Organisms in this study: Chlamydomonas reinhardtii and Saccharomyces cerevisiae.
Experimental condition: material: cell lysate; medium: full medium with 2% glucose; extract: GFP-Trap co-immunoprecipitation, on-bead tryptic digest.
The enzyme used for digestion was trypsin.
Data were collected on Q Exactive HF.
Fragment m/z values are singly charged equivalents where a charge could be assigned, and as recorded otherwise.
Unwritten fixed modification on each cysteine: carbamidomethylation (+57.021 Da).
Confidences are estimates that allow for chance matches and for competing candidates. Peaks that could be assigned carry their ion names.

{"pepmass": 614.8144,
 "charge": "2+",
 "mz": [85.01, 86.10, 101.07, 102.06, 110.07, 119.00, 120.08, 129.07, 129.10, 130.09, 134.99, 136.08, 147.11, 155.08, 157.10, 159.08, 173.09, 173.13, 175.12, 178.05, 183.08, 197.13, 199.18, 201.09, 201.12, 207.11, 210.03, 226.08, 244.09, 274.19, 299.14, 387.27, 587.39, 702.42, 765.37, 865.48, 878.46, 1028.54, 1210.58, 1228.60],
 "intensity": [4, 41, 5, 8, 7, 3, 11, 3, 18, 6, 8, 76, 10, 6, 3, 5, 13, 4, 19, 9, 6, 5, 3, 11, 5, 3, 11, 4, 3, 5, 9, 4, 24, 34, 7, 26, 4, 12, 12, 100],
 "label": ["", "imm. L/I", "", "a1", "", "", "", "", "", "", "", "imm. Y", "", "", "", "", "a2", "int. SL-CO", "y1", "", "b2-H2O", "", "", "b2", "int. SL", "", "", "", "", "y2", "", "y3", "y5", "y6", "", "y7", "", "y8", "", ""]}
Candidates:
1. EAYYDSLIVR - firm
Modified residues: none | Molecular formula: C56H85N13O18 | Share of listed intensity explained: 53% | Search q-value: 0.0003 | Precursor neutral mass: 1227.614 Da | Order not shown by the fragments: E1-A2, S6-L7